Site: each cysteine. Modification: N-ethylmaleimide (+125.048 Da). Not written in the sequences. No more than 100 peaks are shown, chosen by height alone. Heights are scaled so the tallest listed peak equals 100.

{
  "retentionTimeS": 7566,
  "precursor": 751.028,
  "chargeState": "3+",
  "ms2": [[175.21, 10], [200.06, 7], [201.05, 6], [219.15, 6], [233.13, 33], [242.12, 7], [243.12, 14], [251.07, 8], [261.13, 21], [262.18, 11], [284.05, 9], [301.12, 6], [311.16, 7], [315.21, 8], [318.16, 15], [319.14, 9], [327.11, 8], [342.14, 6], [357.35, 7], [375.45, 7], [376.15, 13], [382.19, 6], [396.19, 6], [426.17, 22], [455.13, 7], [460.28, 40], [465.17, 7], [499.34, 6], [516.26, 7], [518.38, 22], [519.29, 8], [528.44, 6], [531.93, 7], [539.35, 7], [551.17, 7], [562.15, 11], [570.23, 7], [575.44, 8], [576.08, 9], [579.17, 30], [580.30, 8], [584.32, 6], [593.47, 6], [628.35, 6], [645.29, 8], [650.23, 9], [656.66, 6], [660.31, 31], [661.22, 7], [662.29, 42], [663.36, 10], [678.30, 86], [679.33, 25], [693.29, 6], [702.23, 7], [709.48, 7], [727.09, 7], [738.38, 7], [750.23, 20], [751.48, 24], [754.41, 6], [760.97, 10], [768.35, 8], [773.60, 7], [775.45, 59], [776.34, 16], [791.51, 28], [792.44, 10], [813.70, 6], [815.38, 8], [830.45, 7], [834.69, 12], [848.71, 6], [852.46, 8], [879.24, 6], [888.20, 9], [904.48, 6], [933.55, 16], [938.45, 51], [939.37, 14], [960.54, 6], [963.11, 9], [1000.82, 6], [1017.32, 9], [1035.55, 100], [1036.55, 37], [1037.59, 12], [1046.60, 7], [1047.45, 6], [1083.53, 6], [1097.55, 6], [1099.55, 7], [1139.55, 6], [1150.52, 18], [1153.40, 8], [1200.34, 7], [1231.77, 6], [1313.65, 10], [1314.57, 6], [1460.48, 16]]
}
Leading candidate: (ac)-AFGFNVLFYDPYLSDGVER
Confidence: 0.60
Other contenders: something unlisted, 0.40
Precursor neutral mass: 2250.062 Da
Fragment matches:
m/z 175.21: y1+
m/z 233.13: a2+
m/z 243.12: b2-H2O+
m/z 261.13: b2+
m/z 318.16: b3+
m/z 460.28: y4+
m/z 465.17: b4+
m/z 518.38: y9++
m/z 562.15: b5-NH3+
m/z 576.08: y10++
m/z 579.17: b5+
m/z 580.30: b5+ isotope
m/z 645.29: y6-NH3+
m/z 660.31: b6-H2O+
m/z 662.29: y6+
m/z 663.36: y6+ isotope
m/z 678.30: b6+
m/z 679.33: b6+ isotope
m/z 775.45: y7+
m/z 776.34: y7+ isotope
m/z 791.51: b7+
m/z 792.44: b7+ isotope
m/z 938.45: y8+ or b8+
m/z 1035.55: y9+
m/z 1036.55: y9+ isotope
m/z 1083.53: b9-H2O+
m/z 1150.52: y10+
m/z 1313.65: b11+ or y11+

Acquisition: The study covers Homo sapiens and Mus musculus. The sample: extract: in-gel tryptic digest. The proteins were cleaved with trypsin. Fragment spectra were generated by HCD and measured on Orbitrap Fusion Lumos. Fragment m/z values are accurate only to about 0.5.